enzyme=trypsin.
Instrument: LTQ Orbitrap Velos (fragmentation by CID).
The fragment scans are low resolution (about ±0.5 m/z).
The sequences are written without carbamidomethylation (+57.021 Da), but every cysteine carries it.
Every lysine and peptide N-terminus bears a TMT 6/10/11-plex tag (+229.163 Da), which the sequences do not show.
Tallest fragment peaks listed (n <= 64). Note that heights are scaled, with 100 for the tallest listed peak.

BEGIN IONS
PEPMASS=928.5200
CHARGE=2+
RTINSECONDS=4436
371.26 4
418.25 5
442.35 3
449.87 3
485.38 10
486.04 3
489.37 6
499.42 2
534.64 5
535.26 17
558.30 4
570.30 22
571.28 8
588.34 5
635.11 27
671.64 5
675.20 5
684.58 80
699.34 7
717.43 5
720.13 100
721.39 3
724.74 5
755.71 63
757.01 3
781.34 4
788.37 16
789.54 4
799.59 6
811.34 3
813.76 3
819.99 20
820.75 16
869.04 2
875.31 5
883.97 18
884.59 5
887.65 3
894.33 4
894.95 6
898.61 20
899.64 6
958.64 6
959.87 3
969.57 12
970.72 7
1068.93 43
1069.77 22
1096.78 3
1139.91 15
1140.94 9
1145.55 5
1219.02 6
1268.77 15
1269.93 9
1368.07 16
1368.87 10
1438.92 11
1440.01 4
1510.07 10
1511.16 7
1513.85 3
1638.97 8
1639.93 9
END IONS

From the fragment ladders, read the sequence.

Precursor m/z = 928.5200, charge = 2+, neutral mass = 1855.025 Da.

With water plus a proton (19.018) as the starting point, the y ladder from the C-terminus reads:
y? 418.25: +399.23 = a gap (residues unknown)
y? 489.37: +71.12 = A
y? 588.34: +98.97 = V
y? 717.43: +129.09 = E
y? 788.37: +70.94 = A
y? 887.65: +99.28 = V
y? 958.64: +70.99 = A
y? 1513.85: +555.21 = a gap (residues unknown)
Mass difference, last y ion to MH+: 342.18 = L/I with the terminal +229.16

b series (read from the N-terminus; start 1.007, a proton):
b? 558.30: +557.29 = a gap (residues unknown)
b? 671.64: +113.34 = L/I
b? 799.59: +127.95 = Q
b? 898.61: +99.02 = V
b? 969.57: +70.96 = A
b? 1068.93: +99.36 = V
b? 1139.91: +70.98 = A
b? 1268.77: +128.86 = E
b? 1368.07: +99.30 = V
b? 1438.92: +70.85 = A
b? 1510.07: +71.15 = A
b? 1638.97: +128.90 = E
Beyond the last b ion, up to the whole peptide (MH+, less water): 199.05 = a gap (could be A + Q, in either order)

The complement of y 1513.85 lies 215.11 from b 558.30: a gap (could be N + T, or Q + S, in either order)

Partial sequence: L<gap 215.11>LQVAVAEVAAE<gap 199.05>. L = Leu or Ile.

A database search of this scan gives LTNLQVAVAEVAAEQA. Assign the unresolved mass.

Gap 215.11 -> TN (215.091)
Gap 199.05 -> QA (199.096)
Peptide mass: 1855.025 Da (calculated).

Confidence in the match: 0.99
Interpreted peaks: y4 at 418.25, y5 at 489.37, b3 at 558.30, y6-H2O at 570.30, y6-H2O 13C at 571.28, y6 at 588.34, b4 at 671.64, y7-H2O at 699.34, y7 at 717.43, y8 at 788.37, y8 13C at 789.54, b5 at 799.59, y9 at 887.65, b6 at 898.61, b6 13C at 899.64, y10 at 958.64, b7 at 969.57, b7 13C at 970.72, b8 at 1068.93, b8 13C at 1069.77, b9 at 1139.91, b9 13C at 1140.94, b10 at 1268.77, b10 13C at 1269.93, b11 at 1368.07, b11 13C at 1368.87, b12 at 1438.92, b12 13C at 1440.01, b13 at 1510.07, b13 13C at 1511.16, y15 at 1513.85, b14 at 1638.97, b14 13C at 1639.93